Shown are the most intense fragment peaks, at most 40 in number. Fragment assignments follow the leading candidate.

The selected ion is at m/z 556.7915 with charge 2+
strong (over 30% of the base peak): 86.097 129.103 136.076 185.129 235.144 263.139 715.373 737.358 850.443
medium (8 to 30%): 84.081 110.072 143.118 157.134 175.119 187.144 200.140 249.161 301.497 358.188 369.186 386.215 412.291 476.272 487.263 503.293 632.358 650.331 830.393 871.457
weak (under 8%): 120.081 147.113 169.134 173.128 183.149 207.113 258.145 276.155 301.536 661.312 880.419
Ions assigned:
- y1 +R, 175.119
- y4 +PGG, 386.215
- y5 +T, 487.263
- y6 +Y, 650.331
- y7 +S, 737.358
- y7++, 369.186
- y8 +L, 850.443
- b2 +VY, 263.139
- a2, 235.144
- imm. L/I, 86.097
- imm. Y, 136.076
Sequence: VYLSYTPGGR
Estimated probability: 0.99
Formula: C51H77N13O15 | Matched intensity: 55% | Bond coverage: 6 of 9 | Taxon: Streptomyces peucetius | Observed mass: 1111.568 Da | Residues whose order the peaks leave open: V1-Y2, P7-G9

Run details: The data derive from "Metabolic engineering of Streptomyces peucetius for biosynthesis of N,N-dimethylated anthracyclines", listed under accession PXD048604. The sample originates from Streptomyces peucetius subsp. caesius. Proteins were proteolysed with trypsin. Fragmentation was carried out by HCD, with Q Exactive HF as the instrument.